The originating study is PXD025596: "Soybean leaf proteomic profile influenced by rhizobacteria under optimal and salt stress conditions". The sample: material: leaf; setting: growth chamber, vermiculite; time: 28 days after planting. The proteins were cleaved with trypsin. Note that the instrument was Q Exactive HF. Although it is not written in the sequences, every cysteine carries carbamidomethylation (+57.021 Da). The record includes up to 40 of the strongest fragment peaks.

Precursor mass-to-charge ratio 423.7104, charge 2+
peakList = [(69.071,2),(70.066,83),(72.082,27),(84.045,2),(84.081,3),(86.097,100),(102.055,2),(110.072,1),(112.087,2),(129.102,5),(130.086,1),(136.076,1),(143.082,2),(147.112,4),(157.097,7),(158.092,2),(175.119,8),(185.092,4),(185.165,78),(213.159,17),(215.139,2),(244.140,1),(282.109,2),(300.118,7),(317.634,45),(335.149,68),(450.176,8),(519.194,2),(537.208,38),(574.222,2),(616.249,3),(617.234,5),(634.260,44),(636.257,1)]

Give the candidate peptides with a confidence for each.
1. IVPSDCR [near certain, 99%]

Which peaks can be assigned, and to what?
70.066 = immonium P | 72.082 = immonium V | 86.097 = immonium L/I | 112.087 = immonium R-NH3 | 157.097 = int. PS-CO | 158.092 = y1-NH3 | 175.119 = y1 | 185.092 = int. PS | 185.165 = a2 | 213.159 = b2 | 282.109 = int. PSD-H2O | 300.118 = int. PSD | 317.634 = y5++ | 335.149 = y2 | 450.176 = y3 | 519.194 = y4-H2O | 537.208 = y4 | 616.249 = y5-H2O | 617.234 = y5-NH3 | 634.260 = y5

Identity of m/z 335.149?
m/z 335.149 is identified as y2, representing the last 2 residues (CR), charge 1+.

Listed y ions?
y1, y2, y3, y4 and y5.

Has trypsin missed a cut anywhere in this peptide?
No, none.

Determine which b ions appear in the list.
b2.